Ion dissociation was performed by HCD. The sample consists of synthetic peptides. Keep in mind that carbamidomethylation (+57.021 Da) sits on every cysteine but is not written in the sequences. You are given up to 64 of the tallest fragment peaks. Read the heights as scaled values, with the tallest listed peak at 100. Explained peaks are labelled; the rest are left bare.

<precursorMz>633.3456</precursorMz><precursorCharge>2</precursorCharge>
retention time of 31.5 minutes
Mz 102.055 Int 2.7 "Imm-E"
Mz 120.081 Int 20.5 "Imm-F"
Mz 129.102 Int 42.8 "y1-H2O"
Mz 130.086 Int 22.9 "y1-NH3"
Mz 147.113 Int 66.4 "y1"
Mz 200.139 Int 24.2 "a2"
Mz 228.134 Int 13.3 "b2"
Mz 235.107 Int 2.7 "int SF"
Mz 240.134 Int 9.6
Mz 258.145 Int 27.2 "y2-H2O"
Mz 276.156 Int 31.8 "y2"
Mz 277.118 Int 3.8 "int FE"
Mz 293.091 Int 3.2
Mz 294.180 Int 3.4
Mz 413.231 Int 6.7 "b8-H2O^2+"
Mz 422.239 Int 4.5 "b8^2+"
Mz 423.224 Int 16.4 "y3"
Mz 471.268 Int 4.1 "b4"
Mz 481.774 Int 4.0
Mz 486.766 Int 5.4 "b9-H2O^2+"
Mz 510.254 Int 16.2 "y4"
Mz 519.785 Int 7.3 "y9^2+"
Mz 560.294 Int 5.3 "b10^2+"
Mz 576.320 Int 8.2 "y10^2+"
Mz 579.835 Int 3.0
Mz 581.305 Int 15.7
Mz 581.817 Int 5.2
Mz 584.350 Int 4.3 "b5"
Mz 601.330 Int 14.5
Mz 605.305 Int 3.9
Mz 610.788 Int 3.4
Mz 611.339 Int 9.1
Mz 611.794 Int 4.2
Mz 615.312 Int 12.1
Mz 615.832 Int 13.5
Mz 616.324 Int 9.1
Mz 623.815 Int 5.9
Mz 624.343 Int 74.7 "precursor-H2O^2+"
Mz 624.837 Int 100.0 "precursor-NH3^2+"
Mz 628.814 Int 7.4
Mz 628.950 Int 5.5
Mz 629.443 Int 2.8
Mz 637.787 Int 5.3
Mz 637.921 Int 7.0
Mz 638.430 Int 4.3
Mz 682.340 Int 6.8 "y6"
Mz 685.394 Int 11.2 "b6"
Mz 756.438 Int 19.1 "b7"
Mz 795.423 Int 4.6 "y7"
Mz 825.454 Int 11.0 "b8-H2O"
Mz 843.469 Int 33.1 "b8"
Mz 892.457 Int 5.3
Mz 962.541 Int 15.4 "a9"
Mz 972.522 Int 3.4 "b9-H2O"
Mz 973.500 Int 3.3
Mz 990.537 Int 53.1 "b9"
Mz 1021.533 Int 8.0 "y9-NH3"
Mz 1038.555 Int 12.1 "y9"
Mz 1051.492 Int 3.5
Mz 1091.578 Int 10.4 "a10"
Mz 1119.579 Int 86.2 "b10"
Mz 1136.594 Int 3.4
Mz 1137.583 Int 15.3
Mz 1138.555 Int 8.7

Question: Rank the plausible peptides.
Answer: NLSRLTASFEK
ID confidence: secure

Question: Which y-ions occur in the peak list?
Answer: y1, y2, y3, y4, y6, y7, y9 and y10.

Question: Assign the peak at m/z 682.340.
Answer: The ion y6 gives the peak at m/z 682.340; it corresponds to the last 6 residues (TASFEK), charge 1+.

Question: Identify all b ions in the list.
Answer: b2, b4, b5, b6, b7, b8, b9 and b10.

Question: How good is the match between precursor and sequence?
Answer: Theoretical m/z = 633.3461, thus error = -0.7 ppm.